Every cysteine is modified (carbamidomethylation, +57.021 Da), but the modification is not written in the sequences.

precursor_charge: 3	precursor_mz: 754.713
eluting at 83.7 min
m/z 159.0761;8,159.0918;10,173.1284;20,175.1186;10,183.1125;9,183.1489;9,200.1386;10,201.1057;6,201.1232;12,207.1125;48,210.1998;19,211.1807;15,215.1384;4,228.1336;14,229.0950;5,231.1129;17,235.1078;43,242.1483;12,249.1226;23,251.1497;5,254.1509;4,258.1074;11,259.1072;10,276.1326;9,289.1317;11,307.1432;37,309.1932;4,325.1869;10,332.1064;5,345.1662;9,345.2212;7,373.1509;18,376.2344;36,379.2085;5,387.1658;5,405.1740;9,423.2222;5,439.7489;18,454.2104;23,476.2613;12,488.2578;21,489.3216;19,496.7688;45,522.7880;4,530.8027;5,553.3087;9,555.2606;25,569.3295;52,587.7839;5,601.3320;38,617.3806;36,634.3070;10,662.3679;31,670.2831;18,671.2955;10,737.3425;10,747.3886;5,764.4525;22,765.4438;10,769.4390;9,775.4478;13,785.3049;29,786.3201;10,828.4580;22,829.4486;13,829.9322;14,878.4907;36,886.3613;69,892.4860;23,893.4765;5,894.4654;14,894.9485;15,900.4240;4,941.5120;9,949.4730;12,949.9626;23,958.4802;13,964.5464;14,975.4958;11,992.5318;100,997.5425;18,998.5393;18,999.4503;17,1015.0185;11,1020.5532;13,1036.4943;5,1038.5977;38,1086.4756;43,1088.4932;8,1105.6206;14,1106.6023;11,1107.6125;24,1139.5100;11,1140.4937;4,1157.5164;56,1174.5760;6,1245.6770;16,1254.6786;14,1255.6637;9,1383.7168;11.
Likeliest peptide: [Delta:H(2)C(2)]-VIHLQFNNIASITDDTFCK
Confidence: moderate
Ion assignments:
* 307.1432 = y2
* 454.2104 = y3
* 555.2606 = y4
* 670.2831 = y5
* 785.3049 = y6
* 886.3613 = y7
* 999.4503 = y8
* 1086.4756 = y9
* 1157.5164 = y10
* 376.2344 = b3
* 489.3216 = b4
* 617.3806 = b5
* 309.1932 = b5++
* 764.4525 = b6
* 878.4907 = b7
* 439.7489 = b7++
* 992.5318 = b8
* 496.7688 = b8++
* 1105.6206 = b9
* 553.3087 = b9++
* 289.1317 = y2-H2O
* 1139.5100 = y10-H2O
* 1140.4937 = y10-NH3
* 975.4958 = b8-NH3
* 488.2578 = b8-NH3++
* 1245.6770 = b11-H2O
* 211.1807 = a2
* 159.0761 = int. AS
* 173.1284 = int. SI-CO
* 183.1125 = int. SI-H2O
* 200.1386 = int. NI-CO
* 201.1232 = int. SI
* 215.1384 = int. IT
* 228.1336 = int. NI
* 229.0950 = int. NN
* 231.1129 = int. TF-H2O
* 242.1483 = int. LQ
* 249.1226 = int. TF
* 251.1497 = int. IH
* 276.1326 = int. QF
* 332.1064 = int. TDD
* 379.2085 = int. HLQ

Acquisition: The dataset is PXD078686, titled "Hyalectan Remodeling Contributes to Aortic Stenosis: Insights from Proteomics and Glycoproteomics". Species: Homo sapiens. Recorded for this sample: material: aortic valve leaflet; extract: 4 M guanidine hydrochloride extract (core matrisome), deglycosylated. Protein cleavage by trypsin. Measured on Q Exactive HF (HCD).